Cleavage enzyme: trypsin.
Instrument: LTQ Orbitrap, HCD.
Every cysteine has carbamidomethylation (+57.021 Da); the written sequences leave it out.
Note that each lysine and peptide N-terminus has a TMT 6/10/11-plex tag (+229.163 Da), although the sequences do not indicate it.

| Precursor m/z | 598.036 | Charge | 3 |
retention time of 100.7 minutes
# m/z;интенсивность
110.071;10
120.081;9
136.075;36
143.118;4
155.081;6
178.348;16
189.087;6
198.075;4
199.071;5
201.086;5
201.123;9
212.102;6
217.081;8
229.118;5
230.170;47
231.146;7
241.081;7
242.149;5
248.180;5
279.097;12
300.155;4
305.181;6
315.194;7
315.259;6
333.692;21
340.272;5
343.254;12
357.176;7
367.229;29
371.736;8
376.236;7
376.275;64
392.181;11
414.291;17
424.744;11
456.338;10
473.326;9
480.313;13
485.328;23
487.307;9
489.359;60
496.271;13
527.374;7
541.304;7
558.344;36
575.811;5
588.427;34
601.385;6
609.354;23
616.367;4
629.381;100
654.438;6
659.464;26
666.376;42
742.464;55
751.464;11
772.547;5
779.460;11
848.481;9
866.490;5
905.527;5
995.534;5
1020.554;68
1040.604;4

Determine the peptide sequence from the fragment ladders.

For the precursor at m/z 598.036 in charge state 3+, the neutral mass is 1791.086 Da.

y ions: C-terminus first, starting mass water plus a proton (19.018):
y1 376.275: +357.257 = K(+229.16)
y2 489.359: +113.084 = L/I
y3 588.427: +99.068 = V
y4 659.464: +71.037 = A
y5 772.547: +113.083 = L/I
Spacing between the final y ion and MH+: 1019.55 = a gap (residues unknown)

Here is the b series, read from the N-terminus and starting from a proton (1.007):
b(n) 487.307: +486.300 = perhaps R + T, after taking off the terminal +229.16 (order unknown)
b(n) 558.344: +71.037 = A
b(n) 629.381: +71.037 = A
b(n) 742.464: +113.083 = L/I
b(n) 905.527: +163.063 = Y
b(n) 1020.554: +115.027 = D

What the steps support is [486.300 Da]AALYDLAVLK; they leave the rest open. Leu and Ile weigh the same, so both are written L.

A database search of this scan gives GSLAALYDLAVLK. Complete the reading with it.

Gap 486.300 -> (tmt)-GSL (486.300)
Calculated mass 1791.091 Da; observed 1791.086 Da.

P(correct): 0.99
Annotation: {"376.275": "y1 +K", "489.359": "y2 +L", "588.427": "y3 +V", "659.464": "y4 +A", "772.547": "y5 +L", "487.307": "b3 +GSL", "558.344": "b4 +A", "629.381": "b5 +A", "742.464": "b6 +L", "905.527": "b7 +Y", "1020.554": "b8 +D", "601.385": "a5", "201.123": "SL internal", "229.118": "DL internal", "279.097": "YD internal", "300.155": "DLA internal", "392.181": "LYD internal", "136.075": "imm Y", "230.170": "intact tag"}